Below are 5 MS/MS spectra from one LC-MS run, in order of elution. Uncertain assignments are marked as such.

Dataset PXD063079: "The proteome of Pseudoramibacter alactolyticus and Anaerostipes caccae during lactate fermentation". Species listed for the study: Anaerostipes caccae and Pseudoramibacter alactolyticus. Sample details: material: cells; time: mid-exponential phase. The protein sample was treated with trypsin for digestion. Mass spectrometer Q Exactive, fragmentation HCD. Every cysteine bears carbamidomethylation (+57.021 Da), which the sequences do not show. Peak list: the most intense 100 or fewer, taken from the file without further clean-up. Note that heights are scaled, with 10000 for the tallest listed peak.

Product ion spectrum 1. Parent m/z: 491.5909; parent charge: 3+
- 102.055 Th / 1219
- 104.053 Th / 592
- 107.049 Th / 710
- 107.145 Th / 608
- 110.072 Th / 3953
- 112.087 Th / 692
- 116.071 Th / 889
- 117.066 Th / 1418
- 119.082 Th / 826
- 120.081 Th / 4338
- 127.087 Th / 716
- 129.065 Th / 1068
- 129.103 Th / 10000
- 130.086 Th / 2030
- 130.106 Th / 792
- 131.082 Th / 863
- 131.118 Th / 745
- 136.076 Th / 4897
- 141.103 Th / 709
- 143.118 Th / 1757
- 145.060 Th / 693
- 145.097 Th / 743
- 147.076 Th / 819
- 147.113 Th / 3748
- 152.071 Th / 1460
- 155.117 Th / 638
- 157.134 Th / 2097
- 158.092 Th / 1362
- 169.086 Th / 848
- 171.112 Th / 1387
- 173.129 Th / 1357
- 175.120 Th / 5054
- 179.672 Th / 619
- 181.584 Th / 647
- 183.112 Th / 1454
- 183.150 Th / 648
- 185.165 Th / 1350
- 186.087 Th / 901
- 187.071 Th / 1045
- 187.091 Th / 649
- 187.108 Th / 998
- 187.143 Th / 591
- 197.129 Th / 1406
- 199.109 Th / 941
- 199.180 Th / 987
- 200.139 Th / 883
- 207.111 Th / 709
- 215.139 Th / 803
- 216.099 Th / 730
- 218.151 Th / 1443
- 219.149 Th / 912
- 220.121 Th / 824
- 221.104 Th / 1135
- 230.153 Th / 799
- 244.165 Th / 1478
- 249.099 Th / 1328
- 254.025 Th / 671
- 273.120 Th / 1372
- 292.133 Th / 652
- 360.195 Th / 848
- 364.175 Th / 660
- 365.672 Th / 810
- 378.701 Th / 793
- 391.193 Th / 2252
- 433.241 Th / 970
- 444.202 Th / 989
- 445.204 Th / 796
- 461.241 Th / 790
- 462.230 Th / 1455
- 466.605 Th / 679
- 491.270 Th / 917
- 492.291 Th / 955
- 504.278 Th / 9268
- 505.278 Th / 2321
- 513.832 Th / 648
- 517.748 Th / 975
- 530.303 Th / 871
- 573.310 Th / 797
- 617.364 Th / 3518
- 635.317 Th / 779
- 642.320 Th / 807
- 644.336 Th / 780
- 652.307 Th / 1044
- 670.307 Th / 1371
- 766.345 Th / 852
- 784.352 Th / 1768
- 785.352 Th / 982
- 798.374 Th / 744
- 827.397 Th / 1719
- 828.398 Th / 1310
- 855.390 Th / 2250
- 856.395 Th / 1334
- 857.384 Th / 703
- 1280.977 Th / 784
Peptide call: EARPSENAILTDR via the M+1 peak (99%)
Annotation: [(102.055, "a1"), (112.087, "Imm-R-NH3"), (158.092, "y1-NH3"), (175.120, "y1"), (273.120, "y2-NH3"), (391.193, "y3"), (504.278, "y4"), (505.278, "y4 M+1"), (617.364, "y5"), (642.320, "a6"), (652.307, "b6-H2O"), (670.307, "b6"), (766.345, "b7-H2O"), (784.352, "b7"), (785.352, "b7 M+1"), (827.397, "a8"), (828.398, "a8 M+1"), (855.390, "b8"), (856.395, "b8 M+1")]

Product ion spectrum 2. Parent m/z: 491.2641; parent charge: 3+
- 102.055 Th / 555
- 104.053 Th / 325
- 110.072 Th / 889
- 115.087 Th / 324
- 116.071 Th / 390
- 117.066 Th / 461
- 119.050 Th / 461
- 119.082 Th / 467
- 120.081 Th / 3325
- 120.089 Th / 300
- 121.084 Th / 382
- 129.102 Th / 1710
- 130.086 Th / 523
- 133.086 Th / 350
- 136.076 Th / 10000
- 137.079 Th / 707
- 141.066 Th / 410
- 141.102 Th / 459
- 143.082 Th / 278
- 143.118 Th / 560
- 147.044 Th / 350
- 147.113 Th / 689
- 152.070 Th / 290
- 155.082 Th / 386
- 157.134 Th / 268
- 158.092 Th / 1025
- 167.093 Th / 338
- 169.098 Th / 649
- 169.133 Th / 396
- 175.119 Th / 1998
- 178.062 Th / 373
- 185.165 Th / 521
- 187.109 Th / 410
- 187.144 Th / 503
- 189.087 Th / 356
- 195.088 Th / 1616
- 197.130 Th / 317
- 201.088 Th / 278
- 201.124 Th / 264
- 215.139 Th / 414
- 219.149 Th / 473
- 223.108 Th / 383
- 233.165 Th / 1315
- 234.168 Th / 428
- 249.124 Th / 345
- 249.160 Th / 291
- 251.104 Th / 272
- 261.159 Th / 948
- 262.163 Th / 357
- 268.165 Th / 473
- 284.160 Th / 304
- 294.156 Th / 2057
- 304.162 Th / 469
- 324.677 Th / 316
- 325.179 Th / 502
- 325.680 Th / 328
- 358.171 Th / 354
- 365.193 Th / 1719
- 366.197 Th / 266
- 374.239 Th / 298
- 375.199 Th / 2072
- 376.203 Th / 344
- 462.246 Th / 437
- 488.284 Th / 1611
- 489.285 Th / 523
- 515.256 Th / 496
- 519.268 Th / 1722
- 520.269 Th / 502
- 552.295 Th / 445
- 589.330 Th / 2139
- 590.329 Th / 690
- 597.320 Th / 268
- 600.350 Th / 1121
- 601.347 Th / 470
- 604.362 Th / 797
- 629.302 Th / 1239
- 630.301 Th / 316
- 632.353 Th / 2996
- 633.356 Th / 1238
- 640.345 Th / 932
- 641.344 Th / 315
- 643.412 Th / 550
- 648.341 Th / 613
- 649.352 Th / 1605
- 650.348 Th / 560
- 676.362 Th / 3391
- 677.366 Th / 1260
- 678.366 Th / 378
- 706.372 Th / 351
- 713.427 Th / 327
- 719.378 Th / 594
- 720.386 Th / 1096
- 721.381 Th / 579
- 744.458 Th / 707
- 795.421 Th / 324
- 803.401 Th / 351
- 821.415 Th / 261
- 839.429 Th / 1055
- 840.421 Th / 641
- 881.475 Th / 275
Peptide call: GHVAPGLYSTLAER via the M+1 peak (99%)
Annotation: [(102.055, "Imm-E"), (110.072, "Imm-H"), (136.076, "Imm-Y"), (137.079, "Imm-Y M+1"), (141.102, "internal AP-CO"), (155.082, "internal PG"), (158.092, "y1-NH3"), (167.093, "a2"), (169.098, "internal AP"), (175.119, "y1"), (187.144, "internal TL-CO"), (189.087, "internal ST"), (195.088, "b2"), (197.130, "internal TL-H2O"), (201.088, "internal AE"), (215.139, "internal TL"), (223.108, "internal YS-CO"), (251.104, "internal YS"), (268.165, "internal VAP"), (294.156, "b3"), (304.162, "y2"), (358.171, "y3-NH3"), (365.193, "b4"), (366.197, "b4 M+1"), (375.199, "y3"), (376.203, "y3 M+1"), (462.246, "b5"), (488.284, "y4"), (489.285, "y4 M+1"), (519.268, "b6"), (520.269, "b6 M+1"), (589.330, "y5"), (590.329, "y5 M+1"), (632.353, "b7"), (633.356, "b7 M+1"), (676.362, "y6"), (677.366, "y6 M+1"), (678.366, "y6 M+2"), (795.421, "b8"), (821.415, "y7-H2O"), (839.429, "y7")]

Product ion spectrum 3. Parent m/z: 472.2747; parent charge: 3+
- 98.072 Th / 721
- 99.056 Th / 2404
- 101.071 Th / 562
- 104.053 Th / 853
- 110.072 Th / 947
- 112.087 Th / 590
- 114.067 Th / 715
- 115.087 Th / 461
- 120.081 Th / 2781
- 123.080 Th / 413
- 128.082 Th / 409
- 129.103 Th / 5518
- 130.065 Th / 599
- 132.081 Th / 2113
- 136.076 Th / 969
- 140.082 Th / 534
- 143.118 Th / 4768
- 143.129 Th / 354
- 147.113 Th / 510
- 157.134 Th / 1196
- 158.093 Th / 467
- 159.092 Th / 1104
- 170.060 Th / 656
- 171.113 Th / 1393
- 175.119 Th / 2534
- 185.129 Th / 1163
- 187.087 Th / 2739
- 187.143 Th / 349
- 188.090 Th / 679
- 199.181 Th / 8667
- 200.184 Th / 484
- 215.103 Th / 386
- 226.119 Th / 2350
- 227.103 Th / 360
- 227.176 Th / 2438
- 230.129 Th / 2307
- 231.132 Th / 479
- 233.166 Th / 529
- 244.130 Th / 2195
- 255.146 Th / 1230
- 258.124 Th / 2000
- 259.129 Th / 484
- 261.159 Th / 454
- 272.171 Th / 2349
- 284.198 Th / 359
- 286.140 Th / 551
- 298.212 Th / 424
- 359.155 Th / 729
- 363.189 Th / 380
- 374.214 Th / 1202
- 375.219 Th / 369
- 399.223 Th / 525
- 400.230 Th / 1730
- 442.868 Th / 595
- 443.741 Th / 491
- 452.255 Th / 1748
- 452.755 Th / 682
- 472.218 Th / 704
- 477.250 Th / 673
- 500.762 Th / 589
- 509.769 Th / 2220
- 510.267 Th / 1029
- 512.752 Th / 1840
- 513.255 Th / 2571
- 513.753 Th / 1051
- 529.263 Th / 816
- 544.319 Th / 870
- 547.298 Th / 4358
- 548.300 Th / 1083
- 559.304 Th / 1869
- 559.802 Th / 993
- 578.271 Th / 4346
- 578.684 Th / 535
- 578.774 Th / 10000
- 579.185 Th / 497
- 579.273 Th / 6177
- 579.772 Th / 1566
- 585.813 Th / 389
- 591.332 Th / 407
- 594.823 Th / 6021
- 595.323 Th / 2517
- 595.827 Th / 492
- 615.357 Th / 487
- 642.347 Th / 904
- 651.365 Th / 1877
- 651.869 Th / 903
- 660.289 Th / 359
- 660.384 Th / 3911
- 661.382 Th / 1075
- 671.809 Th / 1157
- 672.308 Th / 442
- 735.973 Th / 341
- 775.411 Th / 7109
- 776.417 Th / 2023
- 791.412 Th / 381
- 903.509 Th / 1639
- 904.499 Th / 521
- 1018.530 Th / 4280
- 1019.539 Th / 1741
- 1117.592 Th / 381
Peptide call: LLAVDKDIFQPR (99%)
Annotation: [(101.071, "Imm-Q"), (112.087, "Imm-R-NH3"), (120.081, "Imm-F"), (143.118, "internal AV-CO"), (157.134, "internal LA-CO"), (158.093, "y1-NH3"), (171.113, "internal AV"), (175.119, "y1"), (185.129, "internal LA"), (199.181, "a2"), (200.184, "a2 M+1"), (215.103, "internal VD"), (226.119, "internal QP"), (227.176, "b2"), (233.166, "internal IF-CO"), (244.130, "internal DK"), (255.146, "y2-NH3"), (261.159, "internal IF"), (272.171, "y2"), (284.198, "internal LAV"), (286.140, "internal AVD"), (298.212, "b3"), (359.155, "internal DKD"), (399.223, "internal LAVD"), (400.230, "y3"), (443.741, "y7-NH3 2+"), (452.255, "y7 2+"), (452.755, "y7 2+ M+1"), (500.762, "y8-H2O 2+"), (509.769, "y8 2+"), (510.267, "y8 2+ M+1"), (547.298, "y4"), (548.300, "y4 M+1"), (559.304, "y9 2+"), (559.802, "y9 2+ M+1"), (585.813, "y10-H2O 2+"), (594.823, "y10 2+"), (595.323, "y10 2+ M+1"), (595.827, "y10 2+ M+2"), (651.365, "y11 2+"), (651.869, "y11 2+ M+1"), (660.384, "y5"), (661.382, "y5 M+1"), (775.411, "y6"), (776.417, "y6 M+1"), (903.509, "y7"), (1018.530, "y8"), (1019.539, "y8 M+1"), (1117.592, "y9")]

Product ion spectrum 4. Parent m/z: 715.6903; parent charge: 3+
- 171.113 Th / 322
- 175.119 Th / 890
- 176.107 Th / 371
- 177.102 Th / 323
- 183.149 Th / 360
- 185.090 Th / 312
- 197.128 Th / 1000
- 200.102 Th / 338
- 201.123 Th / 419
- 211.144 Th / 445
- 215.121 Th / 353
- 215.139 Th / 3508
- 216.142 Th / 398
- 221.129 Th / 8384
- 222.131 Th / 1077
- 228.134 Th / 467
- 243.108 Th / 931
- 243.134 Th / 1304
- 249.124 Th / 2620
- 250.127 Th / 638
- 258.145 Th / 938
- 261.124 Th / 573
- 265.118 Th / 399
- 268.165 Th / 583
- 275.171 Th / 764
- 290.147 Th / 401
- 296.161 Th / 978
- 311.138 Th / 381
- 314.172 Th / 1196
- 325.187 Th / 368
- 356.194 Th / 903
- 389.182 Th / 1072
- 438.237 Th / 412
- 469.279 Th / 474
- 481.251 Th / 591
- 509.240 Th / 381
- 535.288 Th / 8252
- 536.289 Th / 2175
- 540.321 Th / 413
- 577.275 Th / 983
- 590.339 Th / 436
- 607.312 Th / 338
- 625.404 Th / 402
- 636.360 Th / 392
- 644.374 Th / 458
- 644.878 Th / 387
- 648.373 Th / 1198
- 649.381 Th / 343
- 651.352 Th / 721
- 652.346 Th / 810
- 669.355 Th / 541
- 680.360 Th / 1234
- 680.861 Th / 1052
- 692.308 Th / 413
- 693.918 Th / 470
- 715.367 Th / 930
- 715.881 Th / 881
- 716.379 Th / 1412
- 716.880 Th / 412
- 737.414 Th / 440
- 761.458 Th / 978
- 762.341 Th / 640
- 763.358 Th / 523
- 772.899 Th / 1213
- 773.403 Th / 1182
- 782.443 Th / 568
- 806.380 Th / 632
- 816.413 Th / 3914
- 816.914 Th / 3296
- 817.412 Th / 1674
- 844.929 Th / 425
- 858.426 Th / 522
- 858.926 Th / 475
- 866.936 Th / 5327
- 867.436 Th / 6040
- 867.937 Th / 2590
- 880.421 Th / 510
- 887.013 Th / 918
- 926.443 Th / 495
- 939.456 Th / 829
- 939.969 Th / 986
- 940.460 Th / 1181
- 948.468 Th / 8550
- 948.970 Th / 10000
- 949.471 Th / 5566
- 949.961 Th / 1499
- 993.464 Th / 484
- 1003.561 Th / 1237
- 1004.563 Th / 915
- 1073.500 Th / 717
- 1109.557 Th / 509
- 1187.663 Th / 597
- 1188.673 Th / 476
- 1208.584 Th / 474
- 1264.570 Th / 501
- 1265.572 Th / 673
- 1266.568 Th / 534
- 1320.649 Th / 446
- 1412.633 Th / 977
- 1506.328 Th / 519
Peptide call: TFYTSNAGLVELRDEICR via the M+1 peak (99%)
Annotation: [(171.113, "internal GL"), (175.119, "y1"), (215.139, "internal EL-CO"), (216.142, "internal EL-CO M+1"), (221.129, "a2"), (222.131, "a2 M+1"), (243.108, "internal NAG"), (243.134, "internal EL"), (249.124, "b2"), (250.127, "b2 M+1"), (265.118, "internal YT"), (311.138, "internal FY"), (356.194, "internal NAGL"), (481.251, "y7 2+"), (577.275, "y4"), (680.360, "y11 2+"), (680.861, "y11 2+ M+1"), (692.308, "y5"), (772.899, "y13 2+"), (773.403, "y13 2+ M+1"), (816.413, "y14 2+"), (816.914, "y14 2+ M+1"), (817.412, "y14 2+ M+2"), (858.426, "y15-NH3 2+"), (858.926, "y15-NH3 2+ M+1"), (866.936, "y15 2+"), (867.436, "y15 2+ M+1"), (867.937, "y15 2+ M+2"), (939.456, "y16-H2O 2+"), (948.468, "y16 2+"), (948.970, "y16 2+ M+1"), (949.471, "y16 2+ M+2"), (1073.500, "y8-NH3")]

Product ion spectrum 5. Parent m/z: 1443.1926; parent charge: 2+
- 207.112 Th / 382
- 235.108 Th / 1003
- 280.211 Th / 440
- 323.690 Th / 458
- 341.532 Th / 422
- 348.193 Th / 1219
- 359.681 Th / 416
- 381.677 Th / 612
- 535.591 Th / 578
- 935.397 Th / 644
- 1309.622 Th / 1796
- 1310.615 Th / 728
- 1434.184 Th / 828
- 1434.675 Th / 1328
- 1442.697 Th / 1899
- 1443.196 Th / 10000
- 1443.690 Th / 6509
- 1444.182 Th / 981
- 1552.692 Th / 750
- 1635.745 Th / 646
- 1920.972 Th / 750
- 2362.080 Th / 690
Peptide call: AYLISEEANDLLQDVREFCENEVK via the M+1 peak (60%)
Annotation: [(207.112, "a2"), (235.108, "b2"), (348.193, "b3"), (1309.622, "y10"), (1310.615, "y10 M+1"), (1434.184, "p-NH3 2+"), (1434.675, "p-NH3 2+ M+1"), (1552.692, "y12")]